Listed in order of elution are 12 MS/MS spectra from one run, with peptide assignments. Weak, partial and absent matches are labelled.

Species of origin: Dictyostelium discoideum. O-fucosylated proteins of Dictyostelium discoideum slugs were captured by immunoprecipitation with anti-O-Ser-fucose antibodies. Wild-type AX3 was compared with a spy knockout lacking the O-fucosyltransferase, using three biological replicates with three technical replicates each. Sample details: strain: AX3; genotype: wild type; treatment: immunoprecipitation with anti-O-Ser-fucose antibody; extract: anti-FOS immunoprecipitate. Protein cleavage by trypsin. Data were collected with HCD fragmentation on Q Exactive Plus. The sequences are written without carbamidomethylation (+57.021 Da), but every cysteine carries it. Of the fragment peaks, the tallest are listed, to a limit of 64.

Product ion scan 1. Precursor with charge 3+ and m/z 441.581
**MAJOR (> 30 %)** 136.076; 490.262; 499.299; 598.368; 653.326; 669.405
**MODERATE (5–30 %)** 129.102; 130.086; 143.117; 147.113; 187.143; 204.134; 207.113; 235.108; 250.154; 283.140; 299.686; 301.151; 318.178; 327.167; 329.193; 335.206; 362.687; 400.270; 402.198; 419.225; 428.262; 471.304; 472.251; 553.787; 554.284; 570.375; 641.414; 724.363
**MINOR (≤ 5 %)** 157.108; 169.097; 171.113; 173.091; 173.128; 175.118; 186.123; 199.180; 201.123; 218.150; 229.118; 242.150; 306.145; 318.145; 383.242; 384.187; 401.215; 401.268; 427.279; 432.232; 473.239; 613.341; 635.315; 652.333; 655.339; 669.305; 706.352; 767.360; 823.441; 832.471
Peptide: RTAVAVAYATNGK with an M+1 precursor
Confidence: 0.99
Share of listed intensity explained: 91% | Residues the ladder does not order: R1-A3
Assignments: 499.299 [b5+] | 136.076 [imm(Y)] | 598.368 [b6+] | 653.326 [y6+] | 490.262 [y5+] | 669.405 [b7+] | 724.363 [y7+] | 471.304 [a5+] | 419.225 [y4+] | 207.113 [int AY-CO] | 428.262 [b4+] | 129.102 [y1-H2O+] | 570.375 [a6+] | 204.134 [y2+] | 318.178 [y3+] | 235.108 [int AY] | 335.206 [b7++] | 299.686 [b6++] | 400.270 [a4+] | 641.414 [a7+] | 147.113 [y1+] | 327.167 [y6++] | 402.198 [y4-NH3+] | 301.151 [y3-NH3+] | 329.193 [b3+] | 130.086 [y1-NH3+] | 250.154 [b5++] | 362.687 [y7++] | 472.251 [y5-H2O+] | 143.117 [int AV-CO] | 171.113 [int AV] | 635.315 [y6-H2O+] | 706.352 [y7-H2O+] | 832.471 [b8+] | 473.239 [y5-NH3+] | 401.215 [y4-H2O+] | 173.091 [int TA] | 186.123 [y2-H2O+] | 306.145 [int AYA] | 242.150 [int AVA]

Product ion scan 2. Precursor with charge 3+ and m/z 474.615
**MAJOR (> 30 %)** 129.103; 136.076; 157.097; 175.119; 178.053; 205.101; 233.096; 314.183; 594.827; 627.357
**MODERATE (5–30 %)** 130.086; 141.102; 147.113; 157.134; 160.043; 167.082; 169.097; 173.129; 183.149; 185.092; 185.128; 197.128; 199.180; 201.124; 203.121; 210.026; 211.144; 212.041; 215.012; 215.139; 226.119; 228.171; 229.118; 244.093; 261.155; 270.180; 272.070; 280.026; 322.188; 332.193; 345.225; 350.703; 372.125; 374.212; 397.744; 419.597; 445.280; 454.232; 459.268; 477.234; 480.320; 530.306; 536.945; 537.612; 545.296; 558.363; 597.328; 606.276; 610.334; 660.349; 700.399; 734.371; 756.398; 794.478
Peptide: VKLPINEPANGIR with an M+1 precursor
Confidence: 0.99
Share of listed intensity explained: 25% | Residues the ladder does not order: V1-K2, L3-N6, G11-I12
Assignments: 627.357 [y6+] | 314.183 [y6++] | 175.119 [y1+] | 459.268 [y4+] | 530.306 [y5+] | 228.171 [b2+] | 211.144 [b2-NH3+] | 794.478 [b7+] | 454.232 [int PINE] | 345.225 [y3+] | 397.744 [b7++] | 756.398 [y7+] | 610.334 [y6-NH3+]

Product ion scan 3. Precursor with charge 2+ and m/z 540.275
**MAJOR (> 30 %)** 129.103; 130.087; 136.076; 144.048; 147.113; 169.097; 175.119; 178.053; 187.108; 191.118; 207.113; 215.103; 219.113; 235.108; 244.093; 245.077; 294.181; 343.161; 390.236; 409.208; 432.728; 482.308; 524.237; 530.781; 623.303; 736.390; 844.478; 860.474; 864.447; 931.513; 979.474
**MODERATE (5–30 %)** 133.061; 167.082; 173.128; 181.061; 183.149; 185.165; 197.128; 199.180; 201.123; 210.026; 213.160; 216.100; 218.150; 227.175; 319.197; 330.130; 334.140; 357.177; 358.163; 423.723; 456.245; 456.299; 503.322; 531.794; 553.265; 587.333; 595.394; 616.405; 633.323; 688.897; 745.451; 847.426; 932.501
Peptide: VDQLVDDFK with an M+1 precursor
Confidence: 0.99
Share of listed intensity explained: 43% | Residues the ladder does not order: none
Assignments: 623.303 [y5+] | 294.181 [y2+] | 736.390 [y6+] | 129.103 [y1-H2O+] | 524.237 [y4+] | 343.161 [b3+] | 215.103 [b2+] | 147.113 [y1+] | 979.474 [y8+] | 130.087 [y1-NH3+] | 187.108 [a2+] | 864.447 [y7+] | 409.208 [y3+] | 432.728 [y7++] | 423.723 [y7-H2O++] | 456.245 [b4+] | 847.426 [y7-NH3+] | 357.177 [int DQL] | 330.130 [int VDD]

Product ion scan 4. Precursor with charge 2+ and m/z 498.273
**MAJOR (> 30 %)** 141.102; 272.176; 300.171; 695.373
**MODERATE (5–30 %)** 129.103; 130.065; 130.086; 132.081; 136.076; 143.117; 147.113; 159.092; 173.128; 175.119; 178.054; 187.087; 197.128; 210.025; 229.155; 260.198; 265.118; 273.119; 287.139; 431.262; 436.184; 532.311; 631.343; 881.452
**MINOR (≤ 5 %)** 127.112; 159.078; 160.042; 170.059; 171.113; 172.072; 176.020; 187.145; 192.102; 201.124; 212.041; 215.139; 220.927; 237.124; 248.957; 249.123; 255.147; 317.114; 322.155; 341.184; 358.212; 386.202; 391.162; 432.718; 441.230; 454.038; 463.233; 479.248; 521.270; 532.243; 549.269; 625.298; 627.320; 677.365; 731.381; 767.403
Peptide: LWYTGNIK with an M+1 precursor
Confidence: 0.99
Share of listed intensity explained: 60% | Residues the ladder does not order: G5-N6
Assignments: 695.373 [y6+] | 300.171 [b2+] | 272.176 [a2+] | 136.076 [imm(Y)] | 532.311 [y5+] | 159.092 [imm(W)] | 129.103 [y1-H2O+] | 881.452 [y7+] | 431.262 [y4+] | 147.113 [y1+] | 273.119 [int TGN] | 436.184 [int YTGN] | 130.086 [y1-NH3+] | 260.198 [y2+] | 265.118 [int YT] | 432.718 [y7-NH3++] | 237.124 [int YT-CO] | 386.202 [int TGNI] | 463.233 [b3+] | 677.365 [y6-H2O+] | 172.072 [int GN] | 441.230 [y7++] | 159.078 [int TG]

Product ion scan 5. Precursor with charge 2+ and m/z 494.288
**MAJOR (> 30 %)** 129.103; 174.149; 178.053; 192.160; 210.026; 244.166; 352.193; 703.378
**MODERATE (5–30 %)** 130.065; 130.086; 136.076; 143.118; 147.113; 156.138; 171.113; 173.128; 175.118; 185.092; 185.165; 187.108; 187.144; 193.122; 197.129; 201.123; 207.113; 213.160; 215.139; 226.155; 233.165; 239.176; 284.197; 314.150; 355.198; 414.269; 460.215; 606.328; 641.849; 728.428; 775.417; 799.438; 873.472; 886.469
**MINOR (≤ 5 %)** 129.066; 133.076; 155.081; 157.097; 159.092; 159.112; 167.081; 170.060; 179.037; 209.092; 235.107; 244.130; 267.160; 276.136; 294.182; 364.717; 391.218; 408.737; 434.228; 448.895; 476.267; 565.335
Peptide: IGIPSFQPK with an M+1 precursor
Confidence: 0.99
Share of listed intensity explained: 41% | Residues the ladder does not order: I1-G2, S5-Q7
Assignments: 703.378 [y6+] | 352.193 [y6++] | 129.103 [y1-H2O+] | 244.166 [y2+] | 147.113 [y1+] | 284.197 [b3+] | 171.113 [b2+] | 130.086 [y1-NH3+] | 606.328 [y5+] | 799.438 [y7-NH3+] | 226.155 [y2-H2O+] | 355.198 [y3-NH3+] | 143.118 [a2+] | 408.737 [y7++]

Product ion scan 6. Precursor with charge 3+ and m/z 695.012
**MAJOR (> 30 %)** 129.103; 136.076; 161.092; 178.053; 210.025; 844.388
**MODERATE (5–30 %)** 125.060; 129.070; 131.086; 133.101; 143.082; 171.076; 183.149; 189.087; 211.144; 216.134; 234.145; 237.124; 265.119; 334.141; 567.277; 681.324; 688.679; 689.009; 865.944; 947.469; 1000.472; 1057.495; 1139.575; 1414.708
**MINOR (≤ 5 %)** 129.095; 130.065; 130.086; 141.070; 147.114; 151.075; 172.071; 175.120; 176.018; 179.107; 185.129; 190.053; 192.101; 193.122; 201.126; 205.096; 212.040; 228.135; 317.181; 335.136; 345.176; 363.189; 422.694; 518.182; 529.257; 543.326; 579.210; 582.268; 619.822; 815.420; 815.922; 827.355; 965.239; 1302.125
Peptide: STYTSKPLFGGVYNGFESK with an M+1 precursor
Confidence: 0.99
Share of listed intensity explained: 76% | Residues the ladder does not order: S1-T2, S5-K6, P7-F9, G15-F16
Assignments: 136.076 [imm(Y)] | 129.103 [y1-H2O+] | 844.388 [y7+] | 161.092 [a2+] | 189.087 [b2+] | 947.469 [y17++] | 567.277 [y5+] | 234.145 [y2+] | 865.944 [y16++] | 216.134 [y2-H2O+] | 681.324 [y6+] | 334.141 [b3-H2O+] | 211.144 [int PL] | 183.149 [int PL-CO] | 689.009 [p-NH3+++] | 1414.708 [y13+] | 1057.495 [y10+] | 1000.472 [y9+] | 1139.575 [b11+] | 688.679 [p-H2O+++] | 265.119 [int TY] | 237.124 [int TY-CO] | 171.076 [b2-H2O+] | 147.114 [y1+] | 345.176 [y3-H2O+] | 529.257 [y10++] | 317.181 [int TSK] | 422.694 [y7++] | 619.822 [b12++] | 815.922 [y15++ 13C] | 130.086 [y1-NH3+] | 335.136 [int YNG] | 363.189 [y3+] | 815.420 [y15++] | 205.096 [int FG] | 827.355 [y7-NH3+] | 172.071 [int NG]

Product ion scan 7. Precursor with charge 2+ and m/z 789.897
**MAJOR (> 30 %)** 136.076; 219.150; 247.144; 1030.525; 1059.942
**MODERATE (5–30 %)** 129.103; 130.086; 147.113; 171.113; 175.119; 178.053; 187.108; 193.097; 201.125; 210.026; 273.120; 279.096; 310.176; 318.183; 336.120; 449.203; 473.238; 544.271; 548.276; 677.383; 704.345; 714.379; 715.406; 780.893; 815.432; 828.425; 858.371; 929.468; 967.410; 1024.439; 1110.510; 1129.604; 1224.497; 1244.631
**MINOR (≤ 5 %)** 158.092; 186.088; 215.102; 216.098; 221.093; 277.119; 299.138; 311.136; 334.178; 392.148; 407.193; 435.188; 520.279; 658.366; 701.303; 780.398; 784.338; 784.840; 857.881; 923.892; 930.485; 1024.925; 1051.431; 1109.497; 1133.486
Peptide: LGYDVTNTGLAYYK with an M+1 precursor
Confidence: 0.99
Share of listed intensity explained: 61% | Residues the ladder does not order: L1-G2, G9-L10
Assignments: 136.076 [imm(Y)] | 1030.525 [y9+] | 310.176 [y2+] | 929.468 [y8+] | 449.203 [b4+] | 473.238 [y3+] | 336.120 [int GYD] | 544.271 [y4+] | 129.103 [y1-H2O+] | 279.096 [int YD] | 147.113 [y1+] | 714.379 [y6+] | 193.097 [int GY-CO] | 815.432 [y7+] | 548.276 [b5+] | 171.113 [b2+] | 130.086 [y1-NH3+] | 273.120 [int NTG] | 187.108 [int DV-CO] | 1244.631 [y11+] | 1129.604 [y10+] | 780.893 [p-NH3++] | 201.125 [int VT] | 704.345 [y12++] | 520.279 [a5+] | 216.098 [int TN] | 221.093 [int GY] | 780.398 [p-H2O++] | 334.178 [b3+] | 435.188 [int GYDV] | 215.102 [int DV]

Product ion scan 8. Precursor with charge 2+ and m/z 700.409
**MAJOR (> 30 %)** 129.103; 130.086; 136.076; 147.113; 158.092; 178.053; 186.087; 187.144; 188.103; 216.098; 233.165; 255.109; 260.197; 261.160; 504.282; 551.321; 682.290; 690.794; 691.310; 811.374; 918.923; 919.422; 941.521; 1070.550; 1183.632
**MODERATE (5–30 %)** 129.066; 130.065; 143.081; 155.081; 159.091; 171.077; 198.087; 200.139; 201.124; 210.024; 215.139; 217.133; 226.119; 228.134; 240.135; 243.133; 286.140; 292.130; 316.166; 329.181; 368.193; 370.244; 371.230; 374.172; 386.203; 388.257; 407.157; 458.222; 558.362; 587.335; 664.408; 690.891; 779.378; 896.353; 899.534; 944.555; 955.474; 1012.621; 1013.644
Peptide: NASLINNINLAIK with an M+2 precursor
Confidence: 0.99
Share of listed intensity explained: 24% | Residues the ladder does not order: N1-A2, S3-L4, N6-I8, N9-A11
Assignments: 147.113 [y1+] | 129.103 [y1-H2O+] | 255.109 [b3-H2O+] | 186.087 [b2+] | 260.197 [y2+] | 130.086 [y1-NH3+] | 158.092 [a2+] | 899.534 [y8+] | 368.193 [b4-H2O+] | 1012.621 [y9+] | 690.891 [p-NH3++] | 558.362 [y5+] | 386.203 [b4+]

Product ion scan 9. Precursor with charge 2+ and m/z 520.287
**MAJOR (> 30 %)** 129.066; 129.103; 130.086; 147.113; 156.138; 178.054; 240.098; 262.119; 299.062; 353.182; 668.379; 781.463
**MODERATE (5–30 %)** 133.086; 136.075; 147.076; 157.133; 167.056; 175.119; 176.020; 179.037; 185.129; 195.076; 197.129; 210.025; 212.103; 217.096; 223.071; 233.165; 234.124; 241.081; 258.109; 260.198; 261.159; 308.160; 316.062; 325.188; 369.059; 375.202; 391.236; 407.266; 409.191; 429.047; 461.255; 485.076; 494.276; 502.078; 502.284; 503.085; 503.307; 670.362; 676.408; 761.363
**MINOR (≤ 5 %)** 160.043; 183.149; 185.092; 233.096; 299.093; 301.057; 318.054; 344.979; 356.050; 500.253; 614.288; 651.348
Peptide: EQLFNFLK with an M+1 precursor
Confidence: 0.99
Share of listed intensity explained: 54% | Residues the ladder does not order: E1-Q2
Assignments: 668.379 [y5+] | 240.098 [b2-H2O+] | 781.463 [y6+] | 147.113 [y1+] | 353.182 [b3-H2O+] | 262.119 [int FN] | 129.103 [y1-H2O+] | 130.086 [y1-NH3+] | 407.266 [y3+] | 258.109 [b2+] | 260.198 [y2+] | 375.202 [int LFN] | 391.236 [y6++] | 409.191 [int FNF] | 234.124 [int FN-CO] | 261.159 [y4++] | 761.363 [b6-H2O+] | 241.081 [b2-NH3+] | 500.253 [b4-H2O+] | 651.348 [y5-NH3+]

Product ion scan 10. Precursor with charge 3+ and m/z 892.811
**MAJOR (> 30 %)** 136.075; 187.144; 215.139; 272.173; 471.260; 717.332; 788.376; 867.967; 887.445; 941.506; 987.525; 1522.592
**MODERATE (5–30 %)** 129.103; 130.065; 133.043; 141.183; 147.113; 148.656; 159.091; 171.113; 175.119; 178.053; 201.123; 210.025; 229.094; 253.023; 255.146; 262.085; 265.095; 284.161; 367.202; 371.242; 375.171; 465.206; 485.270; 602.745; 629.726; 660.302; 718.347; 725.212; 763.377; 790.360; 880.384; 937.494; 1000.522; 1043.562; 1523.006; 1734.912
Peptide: TLTCIIVAVYDDKLQPGAAANIAEK with an M+2 precursor
Confidence: 0.60
Assignments: 941.506 [y10+] | 136.075 [imm(Y)] | 187.144 [a2+] | 215.139 [b2+] | 471.260 [y10++] | 147.113 [y1+] | 937.494 [y18++] | 129.103 [y1-H2O+] | 1043.562 [y20++] | 375.171 [int LTC] | 133.043 [imm(C(cam))] | 485.270 [int DKLQ]

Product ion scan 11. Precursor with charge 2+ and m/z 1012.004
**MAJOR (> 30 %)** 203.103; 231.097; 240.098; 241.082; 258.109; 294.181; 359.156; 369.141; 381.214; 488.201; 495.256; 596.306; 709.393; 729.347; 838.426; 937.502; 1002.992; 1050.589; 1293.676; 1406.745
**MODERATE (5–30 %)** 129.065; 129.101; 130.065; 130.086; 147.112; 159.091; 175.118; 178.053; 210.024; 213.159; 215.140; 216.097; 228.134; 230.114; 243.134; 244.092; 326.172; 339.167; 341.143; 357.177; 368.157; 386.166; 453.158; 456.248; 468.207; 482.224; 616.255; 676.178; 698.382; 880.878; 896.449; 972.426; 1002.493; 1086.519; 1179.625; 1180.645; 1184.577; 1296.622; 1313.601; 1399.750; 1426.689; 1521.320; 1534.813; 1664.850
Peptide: TEQEQLNEIVEITNSFK with an M+1 precursor
Confidence: 0.99
Share of listed intensity explained: 85% | Residues the ladder does not order: T1-E2
Assignments: 596.306 [y5+] | 937.502 [y8+] | 1293.676 [y11+] | 258.109 [int EQ] | 838.426 [y7+] | 709.393 [y6+] | 231.097 [b2+] | 1050.589 [y9+] | 240.098 [int EQ-H2O] | 203.103 [a2+] | 359.156 [b3+] | 495.256 [y4+] | 488.201 [b4+] | 1406.745 [y12+] | 1002.992 [p-NH3++] | 729.347 [b6+] | 294.181 [y2+] | 381.214 [y3+] | 357.177 [int LNE] | 386.166 [int QEQ] | 1184.577 [b10+] | 129.101 [y1-H2O+] | 147.112 [y1+] | 244.092 [int NE] | 616.255 [b5+] | 368.157 [int QEQ-H2O] | 1002.493 [p-H2O++] | 341.143 [b3-H2O+] | 1426.689 [b12+] | 1179.625 [y10+] | 972.426 [b8+] | 1534.813 [y13+] | 896.449 [y15++] | 216.097 [int TN] | 130.086 [y1-NH3+] | 243.134 [int EI] | 215.140 [int IT] | 228.134 [int LN] | 230.114 [int EQ-CO] | 339.167 [int LNE-H2O] | 1313.601 [b11+] | 456.248 [int NEIV] | 213.159 [int IV]

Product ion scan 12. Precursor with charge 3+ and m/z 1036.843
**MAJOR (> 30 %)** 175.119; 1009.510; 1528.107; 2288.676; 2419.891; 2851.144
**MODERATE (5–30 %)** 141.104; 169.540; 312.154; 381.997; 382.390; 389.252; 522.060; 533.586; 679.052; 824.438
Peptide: DTLVQEILSGNSSPDNVDTIANSFSNTIR with an M+1 precursor
Confidence: 0.60
Assignments: 1009.510 [y9+] | 175.119 [y1+] | 824.438 [y7+] | 312.154 [b3-H2O+] | 389.252 [y3+]